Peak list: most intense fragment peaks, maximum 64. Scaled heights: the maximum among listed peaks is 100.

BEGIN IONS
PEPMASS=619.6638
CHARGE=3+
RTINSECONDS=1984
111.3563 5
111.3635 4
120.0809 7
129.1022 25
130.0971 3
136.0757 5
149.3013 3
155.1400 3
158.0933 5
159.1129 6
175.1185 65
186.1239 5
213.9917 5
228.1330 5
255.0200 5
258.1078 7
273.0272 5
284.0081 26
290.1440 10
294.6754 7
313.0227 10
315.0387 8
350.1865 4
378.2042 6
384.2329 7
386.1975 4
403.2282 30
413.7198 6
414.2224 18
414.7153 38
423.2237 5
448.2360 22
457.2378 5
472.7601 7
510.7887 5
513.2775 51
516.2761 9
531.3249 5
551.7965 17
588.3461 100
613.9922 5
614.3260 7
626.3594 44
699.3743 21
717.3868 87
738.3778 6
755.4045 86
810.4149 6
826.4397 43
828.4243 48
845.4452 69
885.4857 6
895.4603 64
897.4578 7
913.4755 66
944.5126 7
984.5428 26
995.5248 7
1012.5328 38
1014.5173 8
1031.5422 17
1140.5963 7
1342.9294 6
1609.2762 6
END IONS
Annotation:
* 175.12 = y1
* 290.14 = y2
* 403.23 = y3
* 531.32 = y4
* 588.35 = y5
* 294.68 = y5++
* 717.39 = y6
* 845.45 = y7
* 423.22 = y7++
* 944.51 = y8
* 472.76 = y8++
* 1031.54 = y9
* 516.28 = y9++
* 551.80 = y10++
* 384.23 = b3
* 513.28 = b4
* 626.36 = b5
* 755.40 = b6
* 378.20 = b6++
* 826.44 = b7
* 413.72 = b7++
* 913.48 = b8
* 457.24 = b8++
* 1012.53 = b9
* 1140.60 = b10
* 158.09 = y1-NH3
* 386.20 = y3-NH3
* 699.37 = y6-H2O
* 350.19 = y6-H2O++
* 828.42 = y7-NH3
* 414.22 = y7-H2O++
* 414.72 = y7-NH3++
* 1014.52 = y9-NH3
* 120.08 = b2-NH3++
* 738.38 = b6-NH3
* 895.46 = b8-H2O
* 448.24 = b8-H2O++
* 995.52 = b9-NH3
* 984.54 = a9
* 613.99 = parent-NH3+++
* 186.12 = int GK
* 228.13 = int VQ
* 258.11 = int QE
* 614.33 = parent-NH3+++ M+1
ID: RVQELEASVQEGKLDR
Confidence: 99%
Mods: none
Theoretical neutral mass: 1855.9752 Da
Mass error: -3.0 ppm
Explained intensity: 88%
Cleavages seen: 13 of 15
Taxon: Homo sapiens
Neutral mass: 1855.970 Da
Stretches of unproven order: R1-Q3

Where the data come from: The analysed material came from Homo sapiens. Fragmentation technique: HCD.